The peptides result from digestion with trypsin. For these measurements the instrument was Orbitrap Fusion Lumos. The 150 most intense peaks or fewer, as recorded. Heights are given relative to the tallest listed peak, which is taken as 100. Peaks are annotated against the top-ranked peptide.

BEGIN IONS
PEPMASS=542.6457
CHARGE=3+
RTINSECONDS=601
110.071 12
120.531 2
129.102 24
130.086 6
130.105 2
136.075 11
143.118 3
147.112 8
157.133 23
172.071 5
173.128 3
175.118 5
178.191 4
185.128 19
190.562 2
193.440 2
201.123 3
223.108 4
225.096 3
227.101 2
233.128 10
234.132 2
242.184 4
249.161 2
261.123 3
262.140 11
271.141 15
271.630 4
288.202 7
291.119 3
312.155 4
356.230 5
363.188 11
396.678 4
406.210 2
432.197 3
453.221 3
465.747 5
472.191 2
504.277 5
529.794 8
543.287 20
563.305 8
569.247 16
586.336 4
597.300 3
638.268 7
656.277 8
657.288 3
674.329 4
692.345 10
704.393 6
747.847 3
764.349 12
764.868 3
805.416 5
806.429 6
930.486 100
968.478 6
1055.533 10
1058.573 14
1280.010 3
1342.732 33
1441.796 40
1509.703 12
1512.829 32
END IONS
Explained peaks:
y1	175.118
y2	288.202
y4	504.277
y6	704.393
y8	930.486
y8^2	465.747
y9	1058.573
y9^2	529.794
y10^2	586.336
y12	1342.732
y13	1441.796
y14	1512.829
b2	185.128
a2	157.133
internal GN	172.071
internal SL-CO	173.128
internal SL	201.123
internal PE	227.101
internal IK	242.184
internal VGN	271.141
internal NIK	356.230
Rank 1: LAVGNIKPESLSEIR - 99%
Modifications: none
Elemental formula: C71H124N20O23
Calculated monoisotopic mass: 1624.9148 Da
Precursor mass error: +0.3 ppm
Bond coverage: 10 of 14
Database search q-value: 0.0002
Neutral mass: 1624.915 Da
Order taken from the database: G4-N5, P8-E9, S10-L11, S12-E13